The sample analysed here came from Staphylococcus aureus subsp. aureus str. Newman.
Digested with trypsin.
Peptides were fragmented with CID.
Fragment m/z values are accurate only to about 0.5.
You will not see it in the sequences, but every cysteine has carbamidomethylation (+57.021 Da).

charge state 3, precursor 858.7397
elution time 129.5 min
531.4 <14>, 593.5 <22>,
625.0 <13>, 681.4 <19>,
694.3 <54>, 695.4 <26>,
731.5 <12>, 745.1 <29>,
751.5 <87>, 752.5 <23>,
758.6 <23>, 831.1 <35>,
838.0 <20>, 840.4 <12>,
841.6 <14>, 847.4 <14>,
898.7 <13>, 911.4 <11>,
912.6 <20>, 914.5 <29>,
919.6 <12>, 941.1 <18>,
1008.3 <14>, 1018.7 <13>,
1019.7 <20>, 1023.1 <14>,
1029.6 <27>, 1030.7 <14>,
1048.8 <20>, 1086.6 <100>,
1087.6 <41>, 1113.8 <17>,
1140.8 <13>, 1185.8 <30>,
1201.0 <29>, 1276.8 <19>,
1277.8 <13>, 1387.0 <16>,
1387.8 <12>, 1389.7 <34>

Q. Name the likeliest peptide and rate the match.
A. YSDILDKYDYIVGDYGYDQLR
Est. probability: 99%

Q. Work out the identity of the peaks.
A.
ion	m/z
y9	1086.6
y6	751.5
y5	694.3
y9 isotope	1087.6
b14++	831.1
b11	1389.7
y10	1185.8
b20++	1201.0
b12++	745.1
y7	914.5
y8	1029.6
y6 isotope	752.5
y10++	593.5
y17++	1048.8
b15++	912.6
b10	1276.8
b16++	941.1
y4	531.4
y8 isotope	1030.7
b10 isotope	1277.8
y12++	731.5